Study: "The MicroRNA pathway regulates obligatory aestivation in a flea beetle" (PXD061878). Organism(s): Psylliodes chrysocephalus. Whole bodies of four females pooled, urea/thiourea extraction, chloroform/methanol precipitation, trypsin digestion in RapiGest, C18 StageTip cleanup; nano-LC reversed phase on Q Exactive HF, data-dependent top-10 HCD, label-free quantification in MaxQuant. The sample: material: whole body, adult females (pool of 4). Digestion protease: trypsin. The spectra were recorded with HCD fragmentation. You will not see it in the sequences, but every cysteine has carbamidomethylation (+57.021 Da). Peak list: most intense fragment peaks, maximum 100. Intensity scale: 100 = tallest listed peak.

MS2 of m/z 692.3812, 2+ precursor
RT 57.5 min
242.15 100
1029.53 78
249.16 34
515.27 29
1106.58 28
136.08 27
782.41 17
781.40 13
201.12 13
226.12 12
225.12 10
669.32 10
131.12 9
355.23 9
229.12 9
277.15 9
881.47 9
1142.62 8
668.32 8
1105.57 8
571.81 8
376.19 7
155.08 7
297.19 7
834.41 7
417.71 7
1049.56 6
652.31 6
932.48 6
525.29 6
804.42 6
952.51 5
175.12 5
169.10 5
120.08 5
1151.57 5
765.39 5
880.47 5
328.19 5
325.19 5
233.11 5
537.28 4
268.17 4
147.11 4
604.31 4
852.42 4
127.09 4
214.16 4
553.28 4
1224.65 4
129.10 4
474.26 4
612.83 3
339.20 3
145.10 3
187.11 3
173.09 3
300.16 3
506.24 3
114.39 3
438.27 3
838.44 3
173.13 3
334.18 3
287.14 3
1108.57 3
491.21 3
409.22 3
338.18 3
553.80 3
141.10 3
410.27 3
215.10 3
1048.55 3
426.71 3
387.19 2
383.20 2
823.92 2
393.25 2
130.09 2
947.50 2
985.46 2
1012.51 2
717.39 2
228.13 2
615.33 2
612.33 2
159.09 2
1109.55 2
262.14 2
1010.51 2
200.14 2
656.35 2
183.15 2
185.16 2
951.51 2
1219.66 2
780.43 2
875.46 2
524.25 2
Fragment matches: [(175.12, "y(1)"), (376.19, "y(3)"), (604.31, "y(5)"), (717.39, "y(6)"), (804.42, "y(7)"), (875.46, "y(8)"), (932.48, "y(9)"), (1029.53, "y(10)"), (515.27, "y(10)²⁺"), (1142.62, "y(11)"), (571.81, "y(11)²⁺"), (242.15, "b(2)"), (355.23, "b(3)"), (1012.51, "y(10)-NH3"), (225.12, "b(2)-NH3"), (214.16, "a(2)"), (127.09, "internal-PG-CO"), (155.08, "internal-PG"), (173.13, "internal-SL-CO"), (201.12, "internal-SL"), (226.12, "internal-PGA"), (229.12, "internal-LD"), (268.17, "internal-IPG"), (339.20, "internal-QIP")]
Leading candidate: LQIPGASLLDNSR
Confidence: confident
Molecular formula: C59H102N18O20 | Calculated mass: 1382.7518 Da | Mass error: -2.8 ppm | Bonds covered: 9 of 12 | Residues whose order the peaks leave open: L1-Q2, L9-D10, N11-S12
Likely also present: TANLM(+15.99)WVCFVK/2 at m/z 692.84, with y(1) 147.11, b(2) 173.09, b(3) 287.14, y(3) 393.25, y(4) 553.28, y(7) 985.46